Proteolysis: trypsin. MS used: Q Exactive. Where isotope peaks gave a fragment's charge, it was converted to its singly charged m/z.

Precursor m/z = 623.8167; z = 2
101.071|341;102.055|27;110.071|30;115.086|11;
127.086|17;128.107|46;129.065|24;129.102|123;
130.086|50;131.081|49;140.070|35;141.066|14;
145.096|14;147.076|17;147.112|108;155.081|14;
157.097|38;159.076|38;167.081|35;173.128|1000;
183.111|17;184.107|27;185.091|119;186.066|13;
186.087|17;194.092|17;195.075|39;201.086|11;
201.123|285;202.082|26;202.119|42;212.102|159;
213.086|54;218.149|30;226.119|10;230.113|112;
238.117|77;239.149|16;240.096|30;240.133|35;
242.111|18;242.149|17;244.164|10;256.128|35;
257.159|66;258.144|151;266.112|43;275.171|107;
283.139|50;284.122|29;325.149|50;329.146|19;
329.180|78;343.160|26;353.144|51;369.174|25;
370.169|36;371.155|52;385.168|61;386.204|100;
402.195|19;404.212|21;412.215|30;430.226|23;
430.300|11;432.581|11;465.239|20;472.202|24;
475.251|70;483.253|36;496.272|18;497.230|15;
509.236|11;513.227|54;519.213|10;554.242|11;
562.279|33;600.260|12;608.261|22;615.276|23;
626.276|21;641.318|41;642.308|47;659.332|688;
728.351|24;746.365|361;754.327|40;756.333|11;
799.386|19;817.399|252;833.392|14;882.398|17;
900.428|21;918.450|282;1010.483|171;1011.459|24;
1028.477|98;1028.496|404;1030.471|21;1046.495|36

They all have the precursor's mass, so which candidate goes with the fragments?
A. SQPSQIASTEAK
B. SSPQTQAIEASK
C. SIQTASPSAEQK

C, sequence SIQTASPSAEQK.

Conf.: confident
Assignments: 173.128 a2, 659.332 y6, 1028.496 y10-H2O, 746.365 y7, 101.071 Q immonium, 201.123 b2, 918.450 y9, 817.399 y8, 212.102 internal QT-H2O, 258.144 y2-NH3, 129.102 y1-H2O, 185.091 internal SP, 230.113 internal QT, 147.112 y1, 275.171 y2, 386.204 y3-H2O, 329.180 b3, 238.117 internal ASP-H2O, 475.251 y4, 257.159 y2-H2O, 385.168 internal PSAE, 513.227 internal PSAEQ, 130.086 y1-NH3, 131.081 internal AS-CO, 642.308 y6-NH3, 202.119 internal QT-CO, 641.318 y6-H2O, 157.097 internal SP-CO, 159.076 internal AS, 483.253 b5-H2O, 1046.495 y10, 256.128 internal ASP, 167.081 internal SP-H2O, 562.279 y5, 412.215 b4-H2O, 102.055 E immonium, 343.160 internal ASPS, 728.351 y7-H2O, 430.226 b4, 900.428 y9-H2O, 404.212 y3, 329.146 internal AEQ, 799.386 y8-H2O, 242.149 internal IQ, 183.111 b2-H2O, 141.066 internal AS-H2O, 201.086 internal AE